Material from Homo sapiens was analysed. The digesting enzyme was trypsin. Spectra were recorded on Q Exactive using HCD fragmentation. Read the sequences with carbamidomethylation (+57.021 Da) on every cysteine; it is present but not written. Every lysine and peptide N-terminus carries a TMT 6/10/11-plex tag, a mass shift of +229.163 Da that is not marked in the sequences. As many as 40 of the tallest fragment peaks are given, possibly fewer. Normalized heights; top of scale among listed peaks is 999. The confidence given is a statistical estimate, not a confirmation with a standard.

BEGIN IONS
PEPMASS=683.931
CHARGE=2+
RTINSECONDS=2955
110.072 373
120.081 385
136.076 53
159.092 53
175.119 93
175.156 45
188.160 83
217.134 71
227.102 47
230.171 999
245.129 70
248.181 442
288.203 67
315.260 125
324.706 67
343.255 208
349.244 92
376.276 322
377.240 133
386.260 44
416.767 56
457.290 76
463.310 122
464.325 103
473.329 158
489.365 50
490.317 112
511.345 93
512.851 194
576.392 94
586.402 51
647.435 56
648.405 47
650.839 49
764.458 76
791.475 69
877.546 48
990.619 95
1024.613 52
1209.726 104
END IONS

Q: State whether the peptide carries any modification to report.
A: No modification to report.

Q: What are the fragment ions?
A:
376.28 → y1
463.31 → y2
576.39 → y3
764.46 → y5
877.55 → y6
1024.61 → y7
343.26 → b1
490.32 → b2
791.48 → b5
315.26 → a1
120.08 → imm. F
230.17 → cleaved tag

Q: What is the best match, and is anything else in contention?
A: LFIGMISK
Estimated confidence: 0.99
Could also be: none

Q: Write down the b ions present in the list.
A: b1, b2 and b5.